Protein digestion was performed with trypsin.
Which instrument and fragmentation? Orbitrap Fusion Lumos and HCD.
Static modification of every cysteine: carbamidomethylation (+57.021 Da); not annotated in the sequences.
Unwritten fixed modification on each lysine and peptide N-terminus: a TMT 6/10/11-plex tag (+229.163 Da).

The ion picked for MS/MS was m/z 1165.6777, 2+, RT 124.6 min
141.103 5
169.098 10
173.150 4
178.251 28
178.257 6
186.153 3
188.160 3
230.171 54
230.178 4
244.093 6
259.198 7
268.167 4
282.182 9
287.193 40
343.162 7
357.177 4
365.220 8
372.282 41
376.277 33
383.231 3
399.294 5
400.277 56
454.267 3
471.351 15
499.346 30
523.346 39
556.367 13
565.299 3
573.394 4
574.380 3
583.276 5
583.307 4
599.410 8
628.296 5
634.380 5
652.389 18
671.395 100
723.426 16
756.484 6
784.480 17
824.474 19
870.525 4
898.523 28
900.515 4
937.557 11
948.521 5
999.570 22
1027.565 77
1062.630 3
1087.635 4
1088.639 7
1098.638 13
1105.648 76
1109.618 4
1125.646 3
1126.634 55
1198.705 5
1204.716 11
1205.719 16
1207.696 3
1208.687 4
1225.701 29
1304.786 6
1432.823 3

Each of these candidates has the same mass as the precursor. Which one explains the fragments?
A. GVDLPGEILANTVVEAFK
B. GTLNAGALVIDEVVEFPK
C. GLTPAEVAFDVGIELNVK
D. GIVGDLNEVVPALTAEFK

The peptide is GIVGDLNEVVPALTAEFK (D).

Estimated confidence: 99%
Peak labels: 376.28 y1; 523.35 y2; 652.39 y3; 723.43 y4; 824.47 y5; 937.56 y6; 1105.65 y8; 1204.72 y9; 1432.82 y11; 287.19 b1; 400.28 b2; 499.35 b3; 556.37 b4; 671.40 b5; 784.48 b6; 898.52 b7; 1027.57 b8; 1126.63 b9; 1225.70 b10; 634.38 y3-H2O; 1087.64 y8-H2O; 1207.70 b10-H2O; 1208.69 b10-NH3; 259.20 a1; 372.28 a2; 471.35 a3; 756.48 a6; 870.53 a7; 999.57 a8; 1098.64 a9; 141.10 int(PA-CO); 169.10 int(PA); 244.09 int(NE); 268.17 int(VPA); 282.18 int(PAL); 343.16 int(DLN); 357.18 int(LNE); 383.23 int(PALT); 454.27 int(PALTA); 583.31 int(PALTAE); 230.17 whole tag; 1205.72 y9 13C